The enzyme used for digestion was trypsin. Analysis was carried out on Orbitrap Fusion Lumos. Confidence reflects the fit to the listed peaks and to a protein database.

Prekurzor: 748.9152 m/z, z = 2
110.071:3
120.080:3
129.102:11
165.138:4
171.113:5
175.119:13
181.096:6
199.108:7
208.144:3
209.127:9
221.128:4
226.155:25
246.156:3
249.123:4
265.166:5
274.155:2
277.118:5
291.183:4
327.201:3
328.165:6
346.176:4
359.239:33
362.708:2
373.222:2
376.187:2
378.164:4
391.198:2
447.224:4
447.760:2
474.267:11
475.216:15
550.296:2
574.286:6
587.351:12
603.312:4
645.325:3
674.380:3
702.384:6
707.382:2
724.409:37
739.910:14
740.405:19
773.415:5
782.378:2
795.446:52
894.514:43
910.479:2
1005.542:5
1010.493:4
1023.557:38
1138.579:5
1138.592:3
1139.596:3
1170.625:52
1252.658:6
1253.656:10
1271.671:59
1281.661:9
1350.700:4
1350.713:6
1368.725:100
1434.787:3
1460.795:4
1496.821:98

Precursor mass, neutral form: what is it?
The neutral mass is 1495.816 Da, from (m/z − 1.00728) × 2.

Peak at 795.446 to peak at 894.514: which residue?
Subtraction gives 99.068, which matches the residue mass of valine (V) (99.068).

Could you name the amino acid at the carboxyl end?
Arginine, i.e. R.

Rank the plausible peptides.
KPTFEVAHLDLAR [0.99]

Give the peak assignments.
110.071 [immonium H], 120.080 [immonium F], 171.113 [VA internal], 175.119 [y1], 181.096 [PT-H2O internal], 199.108 [PT internal], 208.144 [b2-H2O], 209.127 [b2-NH3], 221.128 [TF-CO internal], 226.155 [b2], 246.156 [y2], 249.123 [TF internal], 277.118 [FE internal], 327.201 [b3], 328.165 [PTF-H2O internal], 346.176 [PTF internal], 359.239 [y3], 362.708 [y6²⁺], 376.187 [FEV internal], 378.164 [TFE internal], 447.224 [b8-NH3²⁺], 447.760 [y8²⁺], 474.267 [b4], 475.216 [PTFE internal], 574.286 [PTFEV internal], 587.351 [y5], 603.312 [b5], 645.325 [PTFEVA internal], 702.384 [b6], 707.382 [y6-NH3], 724.409 [y6], 739.910 [parent-H2O²⁺], 740.405 [parent-NH3²⁺], 773.415 [b7], 795.446 [y7], 894.514 [y8], 910.479 [b8], 1005.542 [b9-H2O], 1023.557 [b9], 1138.592 [b10], 1139.596 [b10 isotope], 1170.625 [y10], 1253.656 [y11-H2O], 1271.671 [y11], 1350.713 [y12-H2O], 1368.725 [y12], 1496.821 [parent]